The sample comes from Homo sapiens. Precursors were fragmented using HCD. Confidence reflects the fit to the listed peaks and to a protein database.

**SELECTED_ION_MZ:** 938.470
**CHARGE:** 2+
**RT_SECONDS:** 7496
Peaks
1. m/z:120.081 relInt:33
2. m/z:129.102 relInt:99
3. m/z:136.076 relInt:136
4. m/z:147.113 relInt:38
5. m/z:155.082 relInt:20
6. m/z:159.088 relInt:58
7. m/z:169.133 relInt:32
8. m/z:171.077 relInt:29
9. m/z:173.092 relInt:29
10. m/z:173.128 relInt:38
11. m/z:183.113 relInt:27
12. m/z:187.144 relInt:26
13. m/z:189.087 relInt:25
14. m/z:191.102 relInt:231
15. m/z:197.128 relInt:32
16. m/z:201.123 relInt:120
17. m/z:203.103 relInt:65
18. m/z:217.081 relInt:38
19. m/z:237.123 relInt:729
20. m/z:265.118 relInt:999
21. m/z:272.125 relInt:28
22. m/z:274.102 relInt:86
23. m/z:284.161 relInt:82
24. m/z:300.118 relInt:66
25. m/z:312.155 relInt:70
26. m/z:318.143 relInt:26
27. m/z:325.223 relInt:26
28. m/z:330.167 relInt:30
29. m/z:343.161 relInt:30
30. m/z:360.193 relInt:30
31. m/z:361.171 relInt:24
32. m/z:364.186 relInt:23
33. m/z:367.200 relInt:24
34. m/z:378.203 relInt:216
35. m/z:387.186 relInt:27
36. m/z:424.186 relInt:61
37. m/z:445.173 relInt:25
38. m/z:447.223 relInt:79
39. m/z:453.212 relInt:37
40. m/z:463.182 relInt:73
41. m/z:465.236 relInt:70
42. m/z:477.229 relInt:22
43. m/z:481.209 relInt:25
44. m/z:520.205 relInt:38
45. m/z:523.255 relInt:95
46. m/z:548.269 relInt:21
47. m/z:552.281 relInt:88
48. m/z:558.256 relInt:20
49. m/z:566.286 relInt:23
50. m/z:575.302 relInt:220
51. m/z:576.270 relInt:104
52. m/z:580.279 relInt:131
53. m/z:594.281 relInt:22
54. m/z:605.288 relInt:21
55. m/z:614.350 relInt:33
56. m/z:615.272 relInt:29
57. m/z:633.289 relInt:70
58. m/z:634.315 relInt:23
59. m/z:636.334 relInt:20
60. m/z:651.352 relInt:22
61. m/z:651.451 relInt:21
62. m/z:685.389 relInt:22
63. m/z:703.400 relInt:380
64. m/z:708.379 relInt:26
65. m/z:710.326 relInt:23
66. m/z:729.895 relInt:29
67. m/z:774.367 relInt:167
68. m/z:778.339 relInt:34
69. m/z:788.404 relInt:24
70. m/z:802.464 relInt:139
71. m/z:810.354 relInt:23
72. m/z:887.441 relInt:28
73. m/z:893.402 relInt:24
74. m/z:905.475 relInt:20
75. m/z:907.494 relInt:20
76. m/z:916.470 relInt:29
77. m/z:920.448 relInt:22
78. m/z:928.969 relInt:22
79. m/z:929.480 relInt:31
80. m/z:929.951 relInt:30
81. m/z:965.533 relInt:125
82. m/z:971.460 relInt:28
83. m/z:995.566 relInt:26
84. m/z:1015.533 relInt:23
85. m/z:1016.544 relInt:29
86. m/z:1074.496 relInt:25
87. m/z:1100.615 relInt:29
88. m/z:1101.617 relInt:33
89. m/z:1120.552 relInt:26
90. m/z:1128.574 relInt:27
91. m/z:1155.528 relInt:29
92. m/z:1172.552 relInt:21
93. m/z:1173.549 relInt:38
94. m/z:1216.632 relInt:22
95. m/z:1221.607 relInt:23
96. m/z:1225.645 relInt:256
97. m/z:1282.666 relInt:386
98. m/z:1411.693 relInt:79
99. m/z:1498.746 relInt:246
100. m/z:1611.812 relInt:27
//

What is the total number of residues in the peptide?
Residues: 17.

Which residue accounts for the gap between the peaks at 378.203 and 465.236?
Observed 87.033, residue mass 87.032, matched to serine (S).

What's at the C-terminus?
Alanine, A.

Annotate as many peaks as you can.
191.10 = y2; 575.30 = y6; 703.40 = y7; 802.46 = y8; 965.53 = y9; 1128.57 = y10; 1225.65 = y11; 1282.67 = y12; 1411.69 = y13; 1498.75 = y14; 1611.81 = y15; 265.12 = b2; 378.20 = b3; 465.24 = b4; 594.28 = b5; 1074.50 = b9; 1173.55 = b10; 173.09 = y2-H2O; 361.17 = y4-H2O; 685.39 = y7-H2O; 360.19 = b3-H2O; 447.22 = b4-H2O; 576.27 = b5-H2O; 633.29 = b6-H2O; 893.40 = b8-H2O; 1155.53 = b10-H2O; 237.12 = a2; 566.29 = a5; 929.48 = p-H2O++; 929.95 = p-NH3++; 155.08 = internal-GP; 169.13 = internal-PV-CO; 171.08 = internal-ST-H2O; 173.13 = internal-LS-CO; 183.11 = internal-LS-H2O; 189.09 = internal-ST; 197.13 = internal-PV; 201.12 = internal-LS; 203.10 = internal-TT; 217.08 = internal-SE; 274.10 = internal-SEG; 284.16 = internal-PVS; 312.16 = internal-LSE-H2O; 318.14 = internal-GPY; 325.22 = internal-VKP; 330.17 = internal-LSE; 364.19 = internal-YLS; 387.19 = internal-LSEG; 424.19 = internal-PYY; 481.21 = internal-GPYY; 523.26 = internal-PYYV; 651.35 = internal-PYYVK; 136.08 = immonium Y

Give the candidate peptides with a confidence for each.
#1 TYLSEGPYYVKPVSTTA [99%]

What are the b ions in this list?
b2, b3, b4, b5, b9 and b10.

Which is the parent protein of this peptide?
26S proteasome non-ATPase regulatory subunit 5 (PSMD5, Q16401), residues 483 to 499.